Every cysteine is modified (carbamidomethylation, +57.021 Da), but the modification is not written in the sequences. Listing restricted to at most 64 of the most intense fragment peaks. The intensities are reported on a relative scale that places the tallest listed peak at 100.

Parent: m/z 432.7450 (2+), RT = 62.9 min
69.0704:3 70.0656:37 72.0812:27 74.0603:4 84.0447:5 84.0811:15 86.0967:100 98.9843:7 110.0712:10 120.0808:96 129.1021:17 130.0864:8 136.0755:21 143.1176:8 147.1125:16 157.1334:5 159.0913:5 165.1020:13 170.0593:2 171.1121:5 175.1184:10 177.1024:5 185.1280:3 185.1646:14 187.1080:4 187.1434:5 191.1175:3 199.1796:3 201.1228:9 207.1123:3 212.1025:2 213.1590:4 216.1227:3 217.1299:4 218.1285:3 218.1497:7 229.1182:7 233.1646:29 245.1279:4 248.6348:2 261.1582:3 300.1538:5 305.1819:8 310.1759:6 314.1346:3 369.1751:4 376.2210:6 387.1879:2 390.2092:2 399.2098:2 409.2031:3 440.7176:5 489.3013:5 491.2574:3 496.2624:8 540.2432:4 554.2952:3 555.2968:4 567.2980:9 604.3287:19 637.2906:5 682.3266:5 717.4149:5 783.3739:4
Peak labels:
- y1 +K, 147.1125
- y2 +A, 218.1497
- y3 +S, 305.1819
- y4 +A, 376.2210
- y5 +I, 489.3013
- y6 +D, 604.3287
- y7 +I, 717.4149
- b2 +FI, 261.1582
- y1-H2O, 129.1021
- y1-NH3, 130.0864
- y2-NH3, 201.1228
- a2, 233.1646
- internal-IA-CO, 157.1334
- internal-IA, 185.1280
- internal-ID, 229.1182
- internal-DIA, 300.1538
- internal-DIAS, 387.1879
- imm. K-NH3, 84.0811
- imm. L/I, 86.0967
- imm. F, 120.0808
Possible sequences:
- FIDIASAK [0.99]
Formula: C40H65N9O12
Precursor error: +0.2 ppm
Intensity explained: 56%
Cleavages seen: 7 of 7
Organism: Mytilus edulis

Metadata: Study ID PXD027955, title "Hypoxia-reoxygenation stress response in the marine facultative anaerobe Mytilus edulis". Taxon: Mytilus edulis. The sample: material: digestive gland mitochondria; extract: phosphoprotein enrichment; treatment: hypoxia-reoxygenation (10 min anoxia, 15 min reoxygenation). Protein cleavage by trypsin. For these measurements the instrument was Q Exactive.